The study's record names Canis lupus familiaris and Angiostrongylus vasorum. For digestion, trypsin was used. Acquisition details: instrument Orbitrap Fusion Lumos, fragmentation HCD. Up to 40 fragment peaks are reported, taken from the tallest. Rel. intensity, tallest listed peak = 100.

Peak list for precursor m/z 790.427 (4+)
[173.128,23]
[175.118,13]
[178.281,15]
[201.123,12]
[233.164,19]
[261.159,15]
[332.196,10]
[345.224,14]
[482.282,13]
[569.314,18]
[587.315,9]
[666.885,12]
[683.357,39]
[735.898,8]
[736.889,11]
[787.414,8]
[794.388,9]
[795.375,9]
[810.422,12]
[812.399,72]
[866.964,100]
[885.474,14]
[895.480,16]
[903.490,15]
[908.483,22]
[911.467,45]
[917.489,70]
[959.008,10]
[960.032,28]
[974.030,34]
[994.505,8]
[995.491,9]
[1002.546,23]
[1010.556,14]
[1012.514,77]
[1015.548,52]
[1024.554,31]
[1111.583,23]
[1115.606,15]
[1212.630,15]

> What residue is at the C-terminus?
Arginine, symbol R.

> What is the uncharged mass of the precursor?
3157.679 Da, from (m/z − 1.00728) × 4.

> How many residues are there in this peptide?
The peptide is 26 residues long.

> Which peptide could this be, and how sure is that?
IFALDQK[TMT6plex]MRPSTDTLTVTVENSHGLR
Probability: 99%

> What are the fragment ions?
866.964 b13^2, 1012.514 y9, 812.399 y7, 917.489 b14^2, 1015.548 b16-H2O^2, 911.467 y8, 683.357 y6, 974.030 b15^2, 1024.554 b16^2, 173.128 int TV-CO, 1111.583 y10, 908.483 b14-H2O^2, 233.164 a2, 569.314 y5, 1212.630 y11, 261.159 b2, 1115.606 b18-H2O^2, 345.224 y3, 482.282 y4, 175.118 y1, 201.123 int TV, 666.885 b9^2, 332.196 b3, 795.375 y7-NH3, 995.491 y9-NH3, 794.388 y7-H2O, 994.505 y9-H2O

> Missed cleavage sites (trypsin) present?
1 skipped, after K7.

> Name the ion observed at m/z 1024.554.
m/z: 1024.554 | Ion: b16^2 | Description: the first 16 residues (IFALDQKMRPSTDTLT), charge 2+